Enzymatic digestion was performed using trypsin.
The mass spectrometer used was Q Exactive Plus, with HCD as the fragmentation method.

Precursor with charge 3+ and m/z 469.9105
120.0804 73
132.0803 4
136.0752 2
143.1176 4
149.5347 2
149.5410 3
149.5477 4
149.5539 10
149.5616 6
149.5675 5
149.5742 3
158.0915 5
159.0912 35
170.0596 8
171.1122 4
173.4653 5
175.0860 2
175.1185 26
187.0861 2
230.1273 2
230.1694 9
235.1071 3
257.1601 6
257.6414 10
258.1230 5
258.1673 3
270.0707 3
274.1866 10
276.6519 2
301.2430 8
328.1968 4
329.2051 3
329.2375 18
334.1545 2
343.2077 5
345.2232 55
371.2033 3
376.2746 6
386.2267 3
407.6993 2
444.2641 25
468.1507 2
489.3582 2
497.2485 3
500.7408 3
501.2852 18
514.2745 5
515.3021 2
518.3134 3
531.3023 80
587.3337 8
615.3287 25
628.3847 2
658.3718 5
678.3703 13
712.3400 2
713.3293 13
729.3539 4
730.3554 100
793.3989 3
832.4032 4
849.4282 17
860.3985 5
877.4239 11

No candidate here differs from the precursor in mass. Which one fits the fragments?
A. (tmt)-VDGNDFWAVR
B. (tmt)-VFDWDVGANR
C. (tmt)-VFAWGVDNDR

Option A: (tmt)-VDGNDFWAVR. For the b and y ions, the match counts are 12 for A, 2 for B and 2 for C.

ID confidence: high, 99%
Fragment assignments: 120.08 immonium F, 143.12 internal-AV-CO, 158.09 y1-NH3, 159.09 immonium W, 171.11 internal-AV, 175.12 y1, 230.13 internal-WA-CO, 230.17 cleaved tag, 257.16 y2-NH3, 257.64 y4-NH3++, 258.12 internal-WA, 274.19 y2, 301.24 a1, 328.20 y3-NH3, 329.24 b1, 334.15 internal-FW, 345.22 y3, 444.26 b2, 501.29 b3, 514.27 y4-NH3, 531.30 y4, 587.33 a4, 615.33 b4, 678.37 y5, 712.34 b5-H2O, 713.33 b5-NH3, 730.36 b5, 793.40 y6, 849.43 a6, 860.40 b6-NH3, 877.42 b6